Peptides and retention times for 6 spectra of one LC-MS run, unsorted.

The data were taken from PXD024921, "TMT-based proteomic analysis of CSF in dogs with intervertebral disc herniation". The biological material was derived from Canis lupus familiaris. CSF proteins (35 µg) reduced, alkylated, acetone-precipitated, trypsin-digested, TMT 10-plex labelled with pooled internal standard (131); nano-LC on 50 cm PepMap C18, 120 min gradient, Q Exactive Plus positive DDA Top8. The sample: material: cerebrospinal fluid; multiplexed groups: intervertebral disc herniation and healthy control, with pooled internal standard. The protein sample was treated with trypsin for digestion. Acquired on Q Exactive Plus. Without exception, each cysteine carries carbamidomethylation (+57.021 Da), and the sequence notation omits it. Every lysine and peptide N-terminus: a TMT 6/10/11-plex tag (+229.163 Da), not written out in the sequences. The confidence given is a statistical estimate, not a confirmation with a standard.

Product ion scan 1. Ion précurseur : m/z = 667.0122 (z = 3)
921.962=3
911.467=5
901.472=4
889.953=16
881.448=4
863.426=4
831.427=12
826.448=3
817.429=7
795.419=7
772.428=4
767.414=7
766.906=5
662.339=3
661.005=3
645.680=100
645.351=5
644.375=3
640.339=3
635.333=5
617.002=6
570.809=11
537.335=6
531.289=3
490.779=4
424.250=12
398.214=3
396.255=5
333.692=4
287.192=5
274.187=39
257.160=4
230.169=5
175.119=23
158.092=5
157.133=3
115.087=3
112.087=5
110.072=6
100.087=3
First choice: GHLEEM(+15.99)REQIQEVR 99%
Ion assignments: 645.680 p-CH4SO^3, 274.187 y2, 175.119 y1, 424.250 b2, 795.419 b5, 110.072 Imm-H, 537.335 b3, 158.092 y1-NH3, 396.255 a2, 230.169 whole tag, 112.087 Imm-R-NH3, 287.192 b1, 901.472 y7, 333.692 b4^2, 772.428 y6, 257.160 y2-NH3, 863.426 b12^2, 398.214 b5^2, 531.289 y4, 644.375 y5, 661.005 p-H2O^3
RT: 47.2 min

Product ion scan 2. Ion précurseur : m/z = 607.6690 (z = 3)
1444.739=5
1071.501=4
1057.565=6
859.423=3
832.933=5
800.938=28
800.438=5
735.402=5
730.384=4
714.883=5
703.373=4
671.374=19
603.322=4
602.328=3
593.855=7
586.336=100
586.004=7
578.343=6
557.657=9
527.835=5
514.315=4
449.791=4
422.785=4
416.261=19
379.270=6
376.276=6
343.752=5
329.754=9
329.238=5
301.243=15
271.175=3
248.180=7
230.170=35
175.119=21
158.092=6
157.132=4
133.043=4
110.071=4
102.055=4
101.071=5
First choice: VKM(+15.99)EEQADQIR 99%
Ion assignments: 586.336 p-CH4SO^3, 230.170 whole tag, 175.119 y1, 416.261 y3, 301.243 a1, 158.092 y1-NH3, 343.752 b2^2, 101.071 Imm-Q, 329.238 b1, 703.373 b8^2, 1071.501 y9-CH4SO, 102.055 Imm-E, 730.384 y6, 602.328 y5, 859.423 y7, 271.175 y2-NH3
RT: 47.6 min

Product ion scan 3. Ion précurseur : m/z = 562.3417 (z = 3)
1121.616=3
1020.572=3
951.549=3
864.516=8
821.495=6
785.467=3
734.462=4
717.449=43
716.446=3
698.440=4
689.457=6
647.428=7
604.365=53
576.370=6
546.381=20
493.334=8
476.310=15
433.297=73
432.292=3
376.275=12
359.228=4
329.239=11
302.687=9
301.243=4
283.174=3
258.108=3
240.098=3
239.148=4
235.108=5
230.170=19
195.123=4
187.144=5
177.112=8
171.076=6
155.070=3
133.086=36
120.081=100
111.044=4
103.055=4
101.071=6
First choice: VFQLFSSTLGK 99%
Ion assignments: 120.081 Imm-F, 433.297 y2, 604.365 b3, 717.449 b4, 546.381 y3, 230.170 whole tag, 476.310 b2, 376.275 y1, 329.239 b1, 864.516 b5, 647.428 y4, 689.457 a4, 576.370 a3, 821.495 y6, 101.071 Imm-Q, 235.108 FS internal, 734.462 y5, 301.243 a1, 951.549 b6, 1121.616 b8-H2O, 1020.572 b7-H2O, 716.446 y5-H2O
RT: 99.4 min

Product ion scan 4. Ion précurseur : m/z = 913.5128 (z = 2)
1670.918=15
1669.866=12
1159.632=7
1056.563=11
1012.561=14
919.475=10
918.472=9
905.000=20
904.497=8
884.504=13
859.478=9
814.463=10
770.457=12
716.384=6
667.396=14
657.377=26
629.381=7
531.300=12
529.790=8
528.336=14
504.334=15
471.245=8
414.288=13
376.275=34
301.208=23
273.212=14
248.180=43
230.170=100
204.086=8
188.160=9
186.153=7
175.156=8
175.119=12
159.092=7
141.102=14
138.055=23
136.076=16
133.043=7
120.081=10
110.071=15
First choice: ALNEINQFYQK 99%
Ion assignments: 230.170 whole tag, 376.275 y1, 657.377 b4, 301.208 b1, 905.000 p-NH3^2, 136.076 Imm-Y, 504.334 y2, 528.336 b3, 667.396 y3, 273.212 a1, 1012.561 b7, 884.504 b6, 414.288 b2, 770.457 b5, 1056.563 y6, 120.081 Imm-F, 814.463 y4, 904.497 p-H2O^2, 629.381 a4, 1159.632 b8
RT: 80.9 min

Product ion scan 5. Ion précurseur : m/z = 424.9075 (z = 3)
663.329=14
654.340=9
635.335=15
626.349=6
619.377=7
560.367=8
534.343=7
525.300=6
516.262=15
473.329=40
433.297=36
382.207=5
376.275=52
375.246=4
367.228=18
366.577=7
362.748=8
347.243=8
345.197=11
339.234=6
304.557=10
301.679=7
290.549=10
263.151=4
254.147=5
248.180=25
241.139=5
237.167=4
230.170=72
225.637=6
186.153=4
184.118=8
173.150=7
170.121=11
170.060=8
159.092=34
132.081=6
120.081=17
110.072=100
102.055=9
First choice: HTGEWGK 98%
Ion assignments: 110.072 Imm-H, 230.170 whole tag, 376.275 y1, 433.297 y2, 159.092 Imm-W, 367.228 b1, 102.055 Imm-E, 654.340 b4, 184.118 b1^2, 301.679 y3-NH3^2, 619.377 y3, 225.637 b2-H2O^2, 626.349 a4, 525.300 b3, 339.234 a1, 254.147 b3-H2O^2, 263.151 b3^2
RT: 46.6 min

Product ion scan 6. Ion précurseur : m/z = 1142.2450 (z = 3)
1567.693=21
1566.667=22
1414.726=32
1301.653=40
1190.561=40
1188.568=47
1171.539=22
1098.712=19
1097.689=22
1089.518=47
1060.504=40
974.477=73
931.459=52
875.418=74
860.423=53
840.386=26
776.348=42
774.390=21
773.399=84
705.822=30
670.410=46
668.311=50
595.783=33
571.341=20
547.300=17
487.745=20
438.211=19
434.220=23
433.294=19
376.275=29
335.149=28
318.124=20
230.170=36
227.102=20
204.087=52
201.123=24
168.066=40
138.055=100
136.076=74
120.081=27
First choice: ECQEVVDTYGSSILSILLQEASPELVCR 99%
Ion assignments: 773.399 y6, 875.418 b5, 136.076 Imm-Y, 974.477 b6, 860.423 y7, 931.459 y8, 1089.518 b7, 1188.568 y10, 776.348 b4, 1060.504 y9, 1190.561 b8, 1301.653 y11, 230.170 whole tag, 1414.726 y12, 335.149 y2, 201.123 SI internal, 434.220 y3, 1171.539 y10-NH3, 1566.667 b12-H2O, 1567.693 b12-NH3, 318.124 y2-NH3, 227.102 PE internal, 547.300 y4
RT: 123.4 min